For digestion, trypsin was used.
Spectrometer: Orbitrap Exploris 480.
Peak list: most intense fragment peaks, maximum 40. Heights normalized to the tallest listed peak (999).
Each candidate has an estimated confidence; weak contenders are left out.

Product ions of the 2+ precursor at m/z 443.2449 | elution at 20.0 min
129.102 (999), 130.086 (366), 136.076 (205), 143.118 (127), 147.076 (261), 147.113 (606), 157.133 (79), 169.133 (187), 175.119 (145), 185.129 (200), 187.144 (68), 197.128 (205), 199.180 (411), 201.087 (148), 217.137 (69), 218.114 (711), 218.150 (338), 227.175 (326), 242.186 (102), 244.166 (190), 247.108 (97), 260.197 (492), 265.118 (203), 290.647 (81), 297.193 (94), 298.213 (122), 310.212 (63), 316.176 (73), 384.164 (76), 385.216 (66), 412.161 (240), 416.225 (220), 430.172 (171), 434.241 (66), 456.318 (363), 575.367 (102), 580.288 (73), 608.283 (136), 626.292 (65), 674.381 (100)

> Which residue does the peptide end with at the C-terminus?
Lysine (K).

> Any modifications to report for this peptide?
No, none.

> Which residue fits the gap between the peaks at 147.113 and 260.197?
The gap is 113.084, which matches leucine or isoleucine (L/I), residue mass 113.084.

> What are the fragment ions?
129.102 -> y1-H2O, 130.086 -> y1-NH3, 136.076 -> immonium Y, 147.113 -> y1, 242.186 -> y2-H2O, 260.197 -> y2, 265.118 -> a2, 297.193 -> y5++, 310.212 -> internal PVI, 412.161 -> b3-H2O, 430.172 -> b3, 434.241 -> precursor-H2O++, 456.318 -> y4, 608.283 -> b5-H2O, 626.292 -> b5

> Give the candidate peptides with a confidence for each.
- EYHPVIK: 0.99

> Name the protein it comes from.
Diacylglycerol kinase (Ferpe_1135, H9UCJ3), residues 89 to 95.

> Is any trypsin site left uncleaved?
No.

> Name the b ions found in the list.
b3 and b5.